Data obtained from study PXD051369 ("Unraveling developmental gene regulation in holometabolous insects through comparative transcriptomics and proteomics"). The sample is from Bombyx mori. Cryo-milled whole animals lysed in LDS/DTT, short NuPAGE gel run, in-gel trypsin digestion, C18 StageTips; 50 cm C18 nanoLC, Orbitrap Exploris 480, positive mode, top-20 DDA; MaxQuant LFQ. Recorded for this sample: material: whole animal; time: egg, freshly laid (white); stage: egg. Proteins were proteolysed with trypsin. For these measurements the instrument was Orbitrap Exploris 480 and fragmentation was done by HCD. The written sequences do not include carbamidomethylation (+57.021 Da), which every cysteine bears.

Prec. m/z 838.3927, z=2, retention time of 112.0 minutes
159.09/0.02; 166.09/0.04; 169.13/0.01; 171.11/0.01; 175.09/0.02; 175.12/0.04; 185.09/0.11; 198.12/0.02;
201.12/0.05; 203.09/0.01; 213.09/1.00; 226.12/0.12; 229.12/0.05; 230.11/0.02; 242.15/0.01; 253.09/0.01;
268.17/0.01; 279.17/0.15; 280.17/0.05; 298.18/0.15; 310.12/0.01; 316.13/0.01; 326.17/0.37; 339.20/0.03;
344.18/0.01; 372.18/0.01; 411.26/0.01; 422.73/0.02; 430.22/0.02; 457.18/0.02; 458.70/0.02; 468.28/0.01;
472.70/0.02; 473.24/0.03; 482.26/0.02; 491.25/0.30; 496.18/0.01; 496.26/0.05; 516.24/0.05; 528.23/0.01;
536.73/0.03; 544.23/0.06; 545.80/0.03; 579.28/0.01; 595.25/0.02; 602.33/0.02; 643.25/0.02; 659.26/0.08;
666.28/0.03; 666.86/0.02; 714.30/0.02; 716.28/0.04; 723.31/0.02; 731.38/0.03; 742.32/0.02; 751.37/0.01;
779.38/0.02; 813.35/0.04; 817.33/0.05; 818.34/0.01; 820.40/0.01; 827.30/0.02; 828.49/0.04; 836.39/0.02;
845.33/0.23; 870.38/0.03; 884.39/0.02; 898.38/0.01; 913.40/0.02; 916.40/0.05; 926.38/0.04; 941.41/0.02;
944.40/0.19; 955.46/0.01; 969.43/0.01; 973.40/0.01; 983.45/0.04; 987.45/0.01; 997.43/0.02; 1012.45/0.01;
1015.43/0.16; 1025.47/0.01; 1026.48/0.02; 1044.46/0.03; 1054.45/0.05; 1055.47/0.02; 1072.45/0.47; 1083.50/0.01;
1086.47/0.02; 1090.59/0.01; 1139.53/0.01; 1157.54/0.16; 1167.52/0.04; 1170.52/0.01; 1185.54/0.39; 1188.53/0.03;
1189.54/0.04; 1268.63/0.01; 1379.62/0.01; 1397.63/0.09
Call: MAFGHDGEVAGLPDIF
Match confidence: near certain, 99%
Molecular formula: C76H110N18O23S | Calculated monoisotopic mass: 1674.7712 Da | Explained intensity: 75% | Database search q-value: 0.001 | Termini: one end was not made by the enzyme | Residues the ladder does not order: M1-A2, F3-H5, P13-D14
Peaks accounted for: 166.09: y1; 279.17: y2; 491.25: y4; 203.09: b2; 544.23: b5; 659.26: b6; 716.28: b7; 845.33: b8; 944.40: b9; 472.70: b9 2+; 1015.43: b10; 1072.45: b11; 536.73: b11 2+; 1185.54: b12; 1397.63: b14; 473.24: y4-H2O; 926.38: b9-H2O; 997.43: b10-H2O; 1054.45: b11-H2O; 1167.52: b12-H2O; 175.09: a2; 516.24: a5; 817.33: a8; 916.40: a9; 1044.46: a11; 1157.54: a12; 171.11: internal-VA; 185.09: internal-PD-CO; 201.12: internal-EV-CO; 213.09: internal-PD; 229.12: internal-EV; 242.15: internal-AGL; 253.09: internal-HD; 268.17: internal-GLP; 310.12: internal-GHD; 326.17: internal-LPD; 339.20: internal-AGLP; 457.18: internal-FGHD